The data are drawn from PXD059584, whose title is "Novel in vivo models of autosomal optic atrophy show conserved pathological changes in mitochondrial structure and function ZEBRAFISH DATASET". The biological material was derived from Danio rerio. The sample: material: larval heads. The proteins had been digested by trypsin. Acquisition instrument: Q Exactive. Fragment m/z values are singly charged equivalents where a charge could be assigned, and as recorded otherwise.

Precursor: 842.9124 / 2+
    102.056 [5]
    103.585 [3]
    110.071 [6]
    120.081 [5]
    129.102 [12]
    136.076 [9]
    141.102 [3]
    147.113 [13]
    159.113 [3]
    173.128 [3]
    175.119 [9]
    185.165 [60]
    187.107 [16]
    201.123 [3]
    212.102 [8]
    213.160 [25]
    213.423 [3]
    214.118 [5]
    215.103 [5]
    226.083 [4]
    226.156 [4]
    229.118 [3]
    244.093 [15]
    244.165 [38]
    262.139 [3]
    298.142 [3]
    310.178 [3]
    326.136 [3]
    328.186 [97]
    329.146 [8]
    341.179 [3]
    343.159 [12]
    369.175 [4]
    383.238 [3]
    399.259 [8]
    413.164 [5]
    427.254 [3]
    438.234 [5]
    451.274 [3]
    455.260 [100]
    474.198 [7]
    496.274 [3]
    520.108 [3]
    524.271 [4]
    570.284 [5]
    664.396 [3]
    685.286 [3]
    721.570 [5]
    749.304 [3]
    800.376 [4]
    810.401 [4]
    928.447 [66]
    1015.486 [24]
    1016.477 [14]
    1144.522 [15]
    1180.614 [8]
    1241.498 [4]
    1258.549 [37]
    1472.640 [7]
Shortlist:
1. VIDVNESPNFDPNPK (0.99)
PTMs: none
Chemical formula: C74H113N19O26
Calculated monoisotopic mass: 1683.8104 Da
Precursor error: -0.1 ppm
Intensity explained: 84%
Source protein: Cadherin-2 (cdh2, Q90275)
Residues: 475-489
Measured neutral mass: 1683.810 Da
Residues the ladder does not order: V1-I2, P8-F10, P12-N13
Fragment matches:
455.260 → y4
328.186 → b3
928.447 → y8
185.165 → a2
244.165 → y2
1258.549 → y11
213.160 → b2
1015.486 → y9
187.107 → int. DV-CO
1144.522 → y10
244.093 → int. NE
147.113 → y1
343.159 → int. VNE
129.102 → y1-H2O
399.259 → a4
329.146 → int. DVN
212.102 → int. PN
1472.640 → y13
474.198 → int. PNFD
570.284 → y5
438.234 → y4-NH3
120.081 → F immonium
214.118 → int. VN
215.103 → int. DV
102.056 → E immonium
226.083 → int. NE-H2O
226.156 → y2-H2O
524.271 → b5-NH3
341.179 → y3-NH3
229.118 → int. ID
310.178 → b3-H2O
427.254 → b4
201.123 → int. ID-CO